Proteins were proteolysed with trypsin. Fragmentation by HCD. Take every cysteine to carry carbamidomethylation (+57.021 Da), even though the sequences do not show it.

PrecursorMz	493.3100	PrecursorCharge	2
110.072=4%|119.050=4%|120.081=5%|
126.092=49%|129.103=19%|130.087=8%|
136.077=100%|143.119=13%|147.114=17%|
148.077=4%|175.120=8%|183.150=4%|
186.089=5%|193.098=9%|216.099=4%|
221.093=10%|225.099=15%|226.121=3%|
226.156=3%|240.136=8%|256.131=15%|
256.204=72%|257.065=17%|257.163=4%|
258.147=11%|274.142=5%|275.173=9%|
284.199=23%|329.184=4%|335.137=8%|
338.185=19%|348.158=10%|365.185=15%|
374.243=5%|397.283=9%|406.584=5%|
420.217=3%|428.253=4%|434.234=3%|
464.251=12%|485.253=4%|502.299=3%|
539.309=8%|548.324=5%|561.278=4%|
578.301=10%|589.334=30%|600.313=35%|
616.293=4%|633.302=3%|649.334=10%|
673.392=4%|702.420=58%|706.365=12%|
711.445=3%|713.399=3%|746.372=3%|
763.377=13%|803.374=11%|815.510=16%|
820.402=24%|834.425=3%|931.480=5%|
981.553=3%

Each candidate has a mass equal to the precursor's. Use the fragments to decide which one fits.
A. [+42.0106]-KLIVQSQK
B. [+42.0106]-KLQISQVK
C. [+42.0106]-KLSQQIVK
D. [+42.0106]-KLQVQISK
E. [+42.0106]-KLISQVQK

E ([+42.0106]-KLISQVQK).

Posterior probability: 90%
Other contenders: K[+42.0106]LISQVQK (prob. 10%)
Matched peaks (best match): {"129.103": "y1-H2O", "130.087": "y1-NH3", "143.119": "a1", "147.114": "y1", "256.204": "a2", "257.163": "y2-H2O", "258.147": "y2-NH3", "275.173": "y2", "284.199": "b2", "329.184": "ISQ internal", "374.243": "y3", "397.283": "b3", "428.253": "ISQV internal", "502.299": "y4", "589.334": "y5", "702.420": "y6", "711.445": "b6", "815.510": "y7"}